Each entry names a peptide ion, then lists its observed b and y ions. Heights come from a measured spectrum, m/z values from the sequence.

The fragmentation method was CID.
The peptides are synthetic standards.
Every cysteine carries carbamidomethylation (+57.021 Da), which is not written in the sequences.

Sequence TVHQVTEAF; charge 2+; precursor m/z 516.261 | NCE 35
m=166.09 h=402 "y1"
m=201.12 h=27 "b2"
m=233.62 h=1 "b4++"
m=237.12 h=306 "y2"
m=283.16 h=2 "b5++"
m=333.68 h=9 "b6++"
m=338.18 h=36 "b3"
m=366.17 h=66 "y3"
m=398.20 h=57 "b7++"
m=416.20 h=112 "y7++"
m=433.72 h=898 "b8++"
m=466.24 h=35 "b4"
m=467.21 h=188 "y4"
m=565.31 h=287 "b5"
m=566.28 h=75 "y5"
m=666.36 h=209 "b6"
m=694.34 h=20 "y6"
m=795.40 h=454 "b7"
m=831.40 h=56 "y7"
m=866.44 h=999 "b8"

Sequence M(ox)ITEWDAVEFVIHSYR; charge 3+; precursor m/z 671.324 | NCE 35
m=213.11 h=2 "y3++"
m=261.13 h=49 "b2"
m=281.64 h=5 "y4++"
m=338.18 h=12 "y2"
m=362.17 h=22 "b3"
m=387.72 h=5 "y6++"
m=425.21 h=32 "y3"
m=461.25 h=15 "y7++"
m=491.22 h=15 "b4"
m=525.77 h=27 "y8++"
m=562.27 h=39 "y4"
m=575.31 h=36 "y9++"
m=610.82 h=37 "y10++"
m=675.36 h=18 "y5"
m=677.30 h=3 "b5"
m=761.38 h=196 "y12++"
m=774.43 h=16 "y6"
m=792.32 h=9 "b6"
m=794.38 h=8 "b13++"
m=825.90 h=179 "y13++"
m=837.90 h=3 "b14++"
m=863.36 h=7 "b7"
m=876.42 h=999 "y14++"
m=919.43 h=4 "b15++"
m=921.49 h=19 "y7"
m=932.97 h=43 "y15++"
m=962.43 h=6 "b8"
m=1050.54 h=18 "y8"
m=1091.47 h=10 "b9"
m=1149.61 h=2 "y9"
m=1220.64 h=5 "y10"
m=1238.54 h=3 "b10"
m=1335.67 h=1 "y11"
m=1337.61 h=2 "b11"
m=1450.69 h=2 "b12"
m=1521.75 h=1 "y12"

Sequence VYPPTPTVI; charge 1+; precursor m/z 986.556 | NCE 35
m=332.22 h=1 "y3"
m=429.27 h=28 "y4"
m=457.24 h=1 "b4"
m=530.32 h=3 "y5"
m=558.29 h=10 "b5"
m=627.37 h=9 "y6"
m=655.34 h=2 "b6"
m=724.42 h=999 "y7"
m=756.39 h=19 "b7"
m=855.46 h=136 "b8"
m=887.49 h=6 "y8"

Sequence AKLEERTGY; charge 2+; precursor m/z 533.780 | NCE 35
m=182.08 h=54 "y1"
m=200.14 h=214 "b2"
m=239.10 h=10 "y2"
m=286.16 h=6 "b5++"
m=313.15 h=98 "y5++"
m=313.22 h=98 "b3"
m=340.15 h=19 "y3"
m=414.73 h=37 "b7++"
m=434.21 h=367 "y7++"
m=443.24 h=294 "b8++"
m=496.25 h=94 "y4"
m=498.26 h=212 "y8++"
m=571.31 h=20 "b5"
m=625.29 h=251 "y5"
m=727.41 h=42 "b6"
m=754.34 h=471 "y6"
m=828.46 h=10 "b7"
m=867.42 h=999 "y7"
m=885.48 h=45 "b8"
m=995.52 h=3 "y8"

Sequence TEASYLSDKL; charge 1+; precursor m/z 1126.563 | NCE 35
m=375.22 h=30 "y3"
m=389.17 h=33 "b4"
m=462.26 h=308 "y4"
m=552.23 h=117 "b5"
m=575.34 h=533 "y5"
m=665.31 h=354 "b6"
m=738.40 h=415 "y6"
m=752.35 h=88 "b7"
m=825.44 h=373 "y7"
m=867.37 h=650 "b8"
m=896.47 h=999 "y8"
m=995.47 h=422 "b9"
m=1025.52 h=63 "y9"

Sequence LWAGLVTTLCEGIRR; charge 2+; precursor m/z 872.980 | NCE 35
m=300.17 h=219 "b2"
m=331.22 h=20 "y2"
m=371.21 h=147 "b3"
m=428.23 h=258 "b4"
m=444.30 h=81 "y3"
m=452.25 h=99 "y7++"
m=501.33 h=606 "y4"
m=502.77 h=187 "y8++"
m=541.31 h=371 "b5"
m=553.29 h=142 "y9++"
m=602.83 h=309 "y10++"
m=630.37 h=150 "y5"
m=640.38 h=332 "b6"
m=659.37 h=245 "y11++"
m=687.88 h=395 "y12++"
m=723.40 h=891 "y13++"
m=741.43 h=306 "b7"
m=790.40 h=237 "y6"
m=816.44 h=817 "y14++"
m=842.48 h=691 "b8"
m=903.48 h=194 "y7"
m=955.56 h=535 "b9"
m=1004.53 h=232 "y8"
m=1105.58 h=320 "y9"
m=1115.59 h=43 "b10"
m=1204.65 h=150 "y10"
m=1244.63 h=112 "b11"
m=1301.66 h=94 "b12"
m=1317.73 h=67 "y11"
m=1374.75 h=91 "y12"
m=1414.74 h=43 "b13"
m=1445.79 h=135 "y13"
m=1570.84 h=999 "b14"

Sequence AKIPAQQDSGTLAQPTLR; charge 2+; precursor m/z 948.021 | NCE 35
m=288.20 h=3 "y2"
m=313.22 h=27 "b3"
m=389.25 h=6 "y3"
m=410.28 h=9 "b4"
m=470.25 h=7 "b9++"
m=481.31 h=14 "b5"
m=486.30 h=328 "y4"
m=522.30 h=6 "y10++"
m=549.28 h=3 "b11++"
m=609.37 h=23 "b6"
m=614.36 h=132 "y5"
m=643.84 h=3 "y12++"
m=685.40 h=128 "y6"
m=705.37 h=5 "b14++"
m=707.87 h=23 "y13++"
m=737.43 h=24 "b7"
m=753.90 h=3 "b15++"
m=791.91 h=999 "y15++"
m=798.48 h=66 "y7"
m=804.42 h=7 "b16++"
m=848.45 h=191 "y16++"
m=852.46 h=126 "b8"
m=860.97 h=8 "b17++"
m=899.53 h=50 "y8"
m=912.50 h=39 "y17++"
m=939.49 h=255 "b9"
m=956.55 h=62 "y9"
m=996.51 h=8 "b10"
m=1043.58 h=232 "y10"
m=1097.56 h=90 "b11"
m=1158.61 h=127 "y11"
m=1210.64 h=47 "b12"
m=1281.68 h=55 "b13"
m=1286.67 h=97 "y12"
m=1409.74 h=147 "b14"
m=1414.73 h=32 "y13"
m=1485.77 h=26 "y14"
m=1506.79 h=6 "b15"
m=1582.82 h=297 "y15"
m=1695.90 h=18 "y16"
m=1720.92 h=23 "b17"

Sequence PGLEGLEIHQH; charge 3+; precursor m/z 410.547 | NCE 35
m=155.08 h=107 "b2"
m=156.08 h=102 "y1"
m=211.10 h=154 "y3++"
m=267.64 h=565 "y4++"
m=268.17 h=137 "b3"
m=284.14 h=91 "y2"
m=332.16 h=72 "y5++"
m=388.71 h=68 "y6++"
m=397.21 h=158 "b4"
m=417.22 h=76 "y7++"
m=421.19 h=371 "y3"
m=454.23 h=200 "b5"
m=473.75 h=131 "b9++"
m=481.74 h=214 "y8++"
m=534.28 h=319 "y4"
m=537.78 h=118 "b10++"
m=538.28 h=390 "y9++"
m=566.79 h=999 "y10++"
m=567.31 h=999 "b6"
m=663.32 h=217 "y5"
m=696.36 h=375 "b7"
m=776.40 h=13 "y6"
m=809.44 h=64 "b8"
m=833.43 h=77 "y7"
m=946.50 h=12 "b9"
m=962.47 h=21 "y8"

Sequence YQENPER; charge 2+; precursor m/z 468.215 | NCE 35
m=175.12 h=117 "y1"
m=258.13 h=32 "y4++"
m=292.13 h=477 "b2"
m=304.16 h=19 "y2"
m=386.68 h=74 "y6++"
m=401.21 h=220 "y3"
m=421.17 h=121 "b3"
m=515.26 h=213 "y4"
m=535.21 h=101 "b4"
m=632.27 h=19 "b5"
m=644.30 h=999 "y5"
m=761.31 h=131 "b6"
m=772.36 h=38 "y6"

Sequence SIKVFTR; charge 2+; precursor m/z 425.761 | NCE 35
m=175.12 h=95 "y1"
m=201.12 h=70 "b2"
m=261.66 h=1 "y4++"
m=276.17 h=40 "y2"
m=288.18 h=1 "b5++"
m=325.70 h=999 "y5++"
m=329.22 h=34 "b3"
m=382.24 h=49 "y6++"
m=423.24 h=1 "y3"
m=428.29 h=5 "b4"
m=522.30 h=830 "y4"
m=575.36 h=13 "b5"
m=650.40 h=574 "y5"
m=676.40 h=12 "b6"
m=763.48 h=1 "y6"

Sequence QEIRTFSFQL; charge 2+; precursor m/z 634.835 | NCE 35
m=258.11 h=43 "b2"
m=260.16 h=170 "y2"
m=314.67 h=2 "b5++"
m=371.19 h=58 "b3"
m=388.21 h=11 "b6++"
m=407.23 h=135 "y3"
m=494.26 h=106 "y4"
m=505.26 h=99 "b8++"
m=506.28 h=16 "y8++"
m=527.29 h=79 "b4"
m=569.29 h=999 "b9++"
m=628.34 h=32 "b5"
m=641.33 h=15 "y5"
m=742.38 h=57 "y6"
m=775.41 h=187 "b6"
m=862.44 h=148 "b7"
m=898.48 h=75 "y7"
m=1009.51 h=343 "b8"
m=1011.56 h=111 "y8"
m=1137.57 h=12 "b9"
m=1140.60 h=3 "y9"

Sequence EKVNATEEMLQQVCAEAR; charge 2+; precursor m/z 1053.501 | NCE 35
m=357.21 h=65 "b3"
m=375.20 h=55 "y3"
m=446.24 h=222 "y4"
m=471.26 h=51 "b4"
m=542.29 h=60 "b5"
m=573.28 h=33 "b10++"
m=603.29 h=43 "y10++"
m=606.27 h=752 "y5"
m=637.31 h=55 "b11++"
m=643.34 h=24 "b6"
m=701.34 h=87 "b12++"
m=705.33 h=556 "y6"
m=732.33 h=31 "y12++"
m=772.38 h=125 "b7"
m=818.38 h=32 "y14++"
m=833.39 h=837 "y7"
m=866.41 h=91 "b15++"
m=875.40 h=60 "y15++"
m=901.43 h=142 "b8"
m=930.93 h=117 "b16++"
m=961.45 h=999 "y8"
m=966.45 h=45 "b17++"
m=988.98 h=263 "y17++"
m=1032.47 h=282 "b9"
m=1074.54 h=767 "y9"
m=1145.55 h=351 "b10"
m=1205.58 h=575 "y10"
m=1273.61 h=281 "b11"
m=1334.62 h=666 "y11"
m=1401.67 h=273 "b12"
m=1463.66 h=480 "y12"
m=1500.74 h=367 "b13"
m=1564.71 h=420 "y13"
m=1635.75 h=229 "y14"
m=1660.77 h=126 "b14"
m=1731.80 h=106 "b15"
m=1749.79 h=203 "y15"
m=1848.86 h=68 "y16"
m=1860.85 h=131 "b16"
m=1931.88 h=55 "b17"

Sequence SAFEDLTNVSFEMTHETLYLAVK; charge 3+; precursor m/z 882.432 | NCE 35
m=297.19 h=3 "y5++"
m=306.14 h=34 "b3"
m=317.22 h=5 "y3"
m=404.25 h=4 "y7++"
m=430.30 h=14 "y4"
m=435.19 h=46 "b4"
m=537.30 h=22 "y9++"
m=550.21 h=61 "b5"
m=587.83 h=37 "y10++"
m=593.37 h=25 "y5"
m=653.35 h=88 "y11++"
m=663.30 h=151 "b6"
m=706.45 h=15 "y6"
m=717.87 h=171 "y12++"
m=764.35 h=93 "b7"
m=791.40 h=652 "y13++"
m=807.50 h=60 "y7"
m=834.92 h=999 "y14++"
m=919.90 h=22 "b16++"
m=936.54 h=29 "y8"
m=970.42 h=83 "b17++"
m=977.46 h=219 "b9"
m=1026.96 h=18 "b18++"
m=1048.54 h=447 "y18++"
m=1064.49 h=112 "b10"
m=1073.60 h=29 "y9"
m=1108.50 h=28 "b19++"
m=1165.04 h=14 "b20++"
m=1174.65 h=47 "y10"
m=1211.56 h=28 "b11"
m=1305.69 h=29 "y11"
m=1340.60 h=23 "b12"
m=1434.73 h=14 "y12"
m=1471.64 h=8 "b13"
m=1572.69 h=2 "b14"
m=1668.83 h=4 "y14"